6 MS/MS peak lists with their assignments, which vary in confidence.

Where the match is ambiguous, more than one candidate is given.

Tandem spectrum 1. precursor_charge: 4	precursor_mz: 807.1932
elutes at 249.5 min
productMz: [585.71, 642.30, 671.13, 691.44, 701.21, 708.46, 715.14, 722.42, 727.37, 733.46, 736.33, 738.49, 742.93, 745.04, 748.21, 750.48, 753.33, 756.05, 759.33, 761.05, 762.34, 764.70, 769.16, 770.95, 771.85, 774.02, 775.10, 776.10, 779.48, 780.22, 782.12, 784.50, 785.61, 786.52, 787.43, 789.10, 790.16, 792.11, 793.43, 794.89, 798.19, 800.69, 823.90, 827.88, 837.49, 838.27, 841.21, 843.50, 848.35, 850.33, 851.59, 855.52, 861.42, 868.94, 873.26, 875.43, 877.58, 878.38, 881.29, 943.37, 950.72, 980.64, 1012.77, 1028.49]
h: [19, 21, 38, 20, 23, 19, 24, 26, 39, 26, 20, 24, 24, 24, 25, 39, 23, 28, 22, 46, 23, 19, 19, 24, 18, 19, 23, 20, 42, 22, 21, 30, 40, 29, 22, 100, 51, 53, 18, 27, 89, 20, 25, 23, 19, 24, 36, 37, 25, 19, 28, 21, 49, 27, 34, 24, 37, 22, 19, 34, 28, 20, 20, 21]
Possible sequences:
#1 [TMT6plex]-VILSTNIAETSITINDVVYVIDSC[Carbamidomethyl]K[TMT6plex] (prob. 35%)
Peak labels:
642.30	b4
738.49	y4
843.50	b14 2+
851.59	y5

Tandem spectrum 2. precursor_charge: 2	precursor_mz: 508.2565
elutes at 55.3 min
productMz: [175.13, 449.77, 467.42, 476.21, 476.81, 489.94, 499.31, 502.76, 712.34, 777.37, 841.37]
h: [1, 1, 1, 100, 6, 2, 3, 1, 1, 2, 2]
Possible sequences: no confident match

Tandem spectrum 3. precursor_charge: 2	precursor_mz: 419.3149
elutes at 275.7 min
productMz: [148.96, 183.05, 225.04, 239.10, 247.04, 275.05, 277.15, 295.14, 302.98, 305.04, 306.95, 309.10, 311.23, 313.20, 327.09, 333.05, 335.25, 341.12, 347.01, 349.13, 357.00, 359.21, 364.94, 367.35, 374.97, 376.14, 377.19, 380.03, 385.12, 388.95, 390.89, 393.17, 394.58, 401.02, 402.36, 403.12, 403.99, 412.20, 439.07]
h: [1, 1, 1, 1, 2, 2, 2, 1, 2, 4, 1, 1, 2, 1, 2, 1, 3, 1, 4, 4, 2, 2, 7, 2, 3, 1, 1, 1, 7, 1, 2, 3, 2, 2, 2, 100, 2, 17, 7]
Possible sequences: no confident match

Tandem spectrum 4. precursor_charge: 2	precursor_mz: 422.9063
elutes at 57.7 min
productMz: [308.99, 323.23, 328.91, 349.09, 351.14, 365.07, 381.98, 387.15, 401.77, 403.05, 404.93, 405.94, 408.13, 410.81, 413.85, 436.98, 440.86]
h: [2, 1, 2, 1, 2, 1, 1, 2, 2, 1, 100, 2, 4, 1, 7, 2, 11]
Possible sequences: unidentified

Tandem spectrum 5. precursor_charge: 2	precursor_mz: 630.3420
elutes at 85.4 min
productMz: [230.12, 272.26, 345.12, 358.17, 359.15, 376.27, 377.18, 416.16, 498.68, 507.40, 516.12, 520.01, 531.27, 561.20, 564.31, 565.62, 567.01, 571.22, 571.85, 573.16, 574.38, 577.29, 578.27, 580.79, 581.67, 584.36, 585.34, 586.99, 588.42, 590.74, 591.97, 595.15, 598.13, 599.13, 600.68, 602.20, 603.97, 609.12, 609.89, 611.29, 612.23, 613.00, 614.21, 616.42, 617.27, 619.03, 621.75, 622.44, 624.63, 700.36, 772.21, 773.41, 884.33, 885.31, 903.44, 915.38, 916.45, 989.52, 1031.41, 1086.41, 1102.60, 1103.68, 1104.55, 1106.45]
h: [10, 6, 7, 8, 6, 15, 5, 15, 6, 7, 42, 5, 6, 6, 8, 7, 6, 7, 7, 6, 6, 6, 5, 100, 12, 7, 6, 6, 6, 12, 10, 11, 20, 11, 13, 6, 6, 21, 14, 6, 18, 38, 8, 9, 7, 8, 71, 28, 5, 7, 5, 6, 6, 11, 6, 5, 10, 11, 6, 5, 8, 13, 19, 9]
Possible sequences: not identified

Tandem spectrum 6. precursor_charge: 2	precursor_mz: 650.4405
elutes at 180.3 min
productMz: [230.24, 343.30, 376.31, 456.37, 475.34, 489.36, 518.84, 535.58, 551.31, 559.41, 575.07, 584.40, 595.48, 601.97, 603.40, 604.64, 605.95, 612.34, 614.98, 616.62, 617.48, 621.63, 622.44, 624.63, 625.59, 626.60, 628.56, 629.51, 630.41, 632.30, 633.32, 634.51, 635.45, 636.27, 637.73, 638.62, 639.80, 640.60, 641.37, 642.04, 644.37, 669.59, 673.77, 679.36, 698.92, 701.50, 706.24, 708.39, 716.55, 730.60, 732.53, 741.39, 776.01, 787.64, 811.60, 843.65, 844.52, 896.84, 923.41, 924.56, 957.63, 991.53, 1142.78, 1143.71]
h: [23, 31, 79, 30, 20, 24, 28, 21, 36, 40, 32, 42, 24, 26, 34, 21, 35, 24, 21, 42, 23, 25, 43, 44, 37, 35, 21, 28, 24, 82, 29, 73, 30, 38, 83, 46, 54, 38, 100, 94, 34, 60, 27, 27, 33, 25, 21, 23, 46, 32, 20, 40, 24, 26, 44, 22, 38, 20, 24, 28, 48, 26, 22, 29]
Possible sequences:
#1 [TMT6plex]-LIQGK[Acetyl]IK[TMT6plex] (prob. 85%)
Peak labels:
343.30	b1
376.31	y1
456.37	b2
489.36	y2
584.40	b3
716.55	y4
811.60	b5
844.52	y5
924.56	b6
957.63	y6

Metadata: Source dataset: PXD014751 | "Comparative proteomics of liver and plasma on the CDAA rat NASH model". This sample is of Rattus norvegicus origin. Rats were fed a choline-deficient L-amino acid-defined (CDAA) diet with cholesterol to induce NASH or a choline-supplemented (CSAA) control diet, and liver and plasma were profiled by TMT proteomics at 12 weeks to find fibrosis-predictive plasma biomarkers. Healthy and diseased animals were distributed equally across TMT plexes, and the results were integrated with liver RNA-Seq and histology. Sample conditions: strain: Han Wistar (RjHan:WI); time: 12 weeks on diet; diet: CDAA and CSAA animals mixed in one TMT plex. Protease used: trypsin. Which instrument and fragmentation? Orbitrap Fusion Lumos and CID. Fragment tolerance: 0.5 m/z.